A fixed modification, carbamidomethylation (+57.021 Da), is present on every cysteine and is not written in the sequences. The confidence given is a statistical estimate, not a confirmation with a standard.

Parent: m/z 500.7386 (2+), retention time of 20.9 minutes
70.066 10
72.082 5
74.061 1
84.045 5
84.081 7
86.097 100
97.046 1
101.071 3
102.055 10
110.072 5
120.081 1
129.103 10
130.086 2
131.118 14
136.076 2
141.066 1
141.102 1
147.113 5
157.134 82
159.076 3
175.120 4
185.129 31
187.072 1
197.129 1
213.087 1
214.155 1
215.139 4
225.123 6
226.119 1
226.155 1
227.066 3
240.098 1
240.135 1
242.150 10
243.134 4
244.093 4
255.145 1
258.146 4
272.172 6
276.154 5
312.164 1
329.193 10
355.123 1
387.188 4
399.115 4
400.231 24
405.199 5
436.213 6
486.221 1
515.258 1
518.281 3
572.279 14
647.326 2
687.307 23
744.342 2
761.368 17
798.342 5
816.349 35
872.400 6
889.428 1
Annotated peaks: 175.120 (y1 +R); 272.172 (y2 +P); 329.193 (y3 +G); 400.231 (y4 +A); 515.258 (y5 +D); 572.279 (y6 +G); 687.307 (y7 +D); 816.349 (y8 +E); 185.129 (b2 +AL); 486.221 (b5 +EDG); 255.145 (y2-NH3); 312.164 (y3-NH3); 798.342 (y8-H2O); 157.134 (a2); 159.076 (int. DA-CO); 187.072 (int. DA); 215.139 (int. LE-CO); 225.123 (int. LE-H2O); 226.119 (int. AGP); 243.134 (int. LE); 244.093 (int. GDA); 70.066 (P immonium); 84.045 (E-H2O immonium); 86.097 (L/I immonium); 102.055 (E immonium)
Best match: ALEDGDAGPR, 0.99
Mods: none | Monoisotopic mass: 999.4621 Da | Precursor error: +0.5 ppm | Share of listed intensity explained: 73% | Bonds covered: 8 of 9 | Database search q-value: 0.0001 | Protein match: Ankyrin repeat protein 1 (GL50803_00115478, A8BR64) | Location: 679-688 | Protein's organism: Giardia intestinalis | Observed mass: 999.463 Da | Order not fixed by the main ion series: A1-L2

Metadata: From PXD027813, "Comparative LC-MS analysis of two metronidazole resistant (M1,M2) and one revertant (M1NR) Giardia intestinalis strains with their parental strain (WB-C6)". Sampled organism(s): Giardia lamblia ATCC 50803. Recorded for this sample: material: trophozoite cells; medium: TYI-S-33; strain: WB-C6; genotype: parental, metronidazole sensitive. Proteins were proteolysed with trypsin. Fragmentation: HCD; instrument: Q Exactive Plus.